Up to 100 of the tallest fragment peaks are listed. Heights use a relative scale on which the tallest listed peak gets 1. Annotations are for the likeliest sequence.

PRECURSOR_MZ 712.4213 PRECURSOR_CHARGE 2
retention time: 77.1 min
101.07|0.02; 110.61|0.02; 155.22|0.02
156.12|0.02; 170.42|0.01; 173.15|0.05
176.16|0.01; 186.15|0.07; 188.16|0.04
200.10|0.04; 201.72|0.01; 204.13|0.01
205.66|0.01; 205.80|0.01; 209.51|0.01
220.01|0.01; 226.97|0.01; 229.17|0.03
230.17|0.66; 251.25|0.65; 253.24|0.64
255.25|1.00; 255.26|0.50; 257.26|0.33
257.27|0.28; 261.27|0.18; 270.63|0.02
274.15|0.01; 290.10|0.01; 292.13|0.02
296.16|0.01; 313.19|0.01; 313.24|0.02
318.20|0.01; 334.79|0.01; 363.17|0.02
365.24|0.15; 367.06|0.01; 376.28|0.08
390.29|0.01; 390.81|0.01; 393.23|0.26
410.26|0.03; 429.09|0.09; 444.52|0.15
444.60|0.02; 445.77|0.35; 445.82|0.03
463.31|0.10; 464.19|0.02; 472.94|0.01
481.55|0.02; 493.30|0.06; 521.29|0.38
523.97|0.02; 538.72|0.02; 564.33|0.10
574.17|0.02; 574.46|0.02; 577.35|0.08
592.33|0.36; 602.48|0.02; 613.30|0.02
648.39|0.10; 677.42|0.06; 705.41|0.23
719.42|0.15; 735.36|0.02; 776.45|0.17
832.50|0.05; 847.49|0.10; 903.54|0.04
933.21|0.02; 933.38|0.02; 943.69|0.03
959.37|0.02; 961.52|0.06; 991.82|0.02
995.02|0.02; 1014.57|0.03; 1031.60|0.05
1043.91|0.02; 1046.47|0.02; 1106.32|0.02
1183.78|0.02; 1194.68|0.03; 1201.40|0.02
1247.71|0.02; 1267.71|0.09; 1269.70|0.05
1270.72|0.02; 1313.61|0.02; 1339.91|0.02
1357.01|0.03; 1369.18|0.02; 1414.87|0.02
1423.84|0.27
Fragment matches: immonium Q (101.07); whole tag (230.17); internal-QAI (313.19); a1 (365.24); y1 (376.28); b1 (393.23); y2 (463.31); a2 (493.30); b2 (521.29); a3 (564.33); y3 (577.35); b3 (592.33); y4 (648.39); a4 (677.42); b4 (705.41); y5 (719.42); b5 (776.45); y6 (832.50); b6 (847.49); y7 (903.54); b7 (961.52); y8-NH3 (1014.57); y8 (1031.60); prec (1423.84)
Possible identities:
1. [TMT6plex]-YQAIAANSK[TMT6plex] | 99%
PTMs: a TMT 6/10/11-plex tag on the N-terminus and a TMT 6/10/11-plex tag on K9; Elemental formula: C58[13C]8H108N14[15N]2O18; Monoisotopic mass: 1422.8237 Da; Mass error: +3.1 ppm; Bond coverage: 8 of 8; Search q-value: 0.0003; Protein: Erlin-1 (A0A3Q2CD34); Location: 288-296; Stretches of unproven order: none

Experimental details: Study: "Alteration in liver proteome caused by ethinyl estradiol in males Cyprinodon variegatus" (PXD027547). This sample is of Cyprinodon variegatus origin. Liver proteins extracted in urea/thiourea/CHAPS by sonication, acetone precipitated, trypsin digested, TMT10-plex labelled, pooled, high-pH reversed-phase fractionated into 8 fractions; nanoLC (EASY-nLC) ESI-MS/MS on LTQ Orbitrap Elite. The sample: run type: fraction series; material: liver; sex: male; TMT mix: 5 ethinyl estradiol 100 ng/L pools and 5 solvent control (DMSO) pools; time: 7 days exposure. Enzymatic digestion was performed using trypsin. For these measurements the instrument was LTQ Orbitrap Elite.